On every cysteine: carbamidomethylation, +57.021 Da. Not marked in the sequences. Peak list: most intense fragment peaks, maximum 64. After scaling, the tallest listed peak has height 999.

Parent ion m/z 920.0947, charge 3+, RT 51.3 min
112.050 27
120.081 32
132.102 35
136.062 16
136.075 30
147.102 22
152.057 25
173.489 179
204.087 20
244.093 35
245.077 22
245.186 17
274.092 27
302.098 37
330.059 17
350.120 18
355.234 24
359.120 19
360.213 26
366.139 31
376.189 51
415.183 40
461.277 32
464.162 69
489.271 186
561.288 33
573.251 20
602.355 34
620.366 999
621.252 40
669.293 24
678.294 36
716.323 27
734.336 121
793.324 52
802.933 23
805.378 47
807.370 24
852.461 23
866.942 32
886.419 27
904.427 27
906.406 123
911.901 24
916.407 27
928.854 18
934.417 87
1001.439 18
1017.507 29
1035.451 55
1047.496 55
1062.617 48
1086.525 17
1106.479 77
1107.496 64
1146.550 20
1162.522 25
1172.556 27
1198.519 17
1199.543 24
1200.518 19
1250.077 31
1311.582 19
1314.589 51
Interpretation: DGELPVEDDIDLSDVELDDLGKDEL
Match confidence: fairly confident, 90%
Could also be: n/a
Mods: none
Calculated mass: 2757.2604 Da
Protein's organism: Homo sapiens
Precursor neutral mass: 2757.262 Da
Peaks accounted for:
415.183 b4+
302.098 b3+
132.102 y1+
561.288 y5+
1017.507 y9+
904.427 y8+
1172.556 y21++
886.419 y8-H2O+
1146.550 y10+
1311.582 b12+
1198.519 b11+

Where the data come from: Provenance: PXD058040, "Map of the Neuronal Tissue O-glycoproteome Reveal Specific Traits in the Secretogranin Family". The sample was prepared from Homo sapiens. Sample details: strain: SH-SY5Y; material: conditioned culture medium (secretome); genotype: wild type; medium: serum-free RPMI. Peptides were produced with trypsin as the protease. Instrument: Orbitrap Fusion, HCD.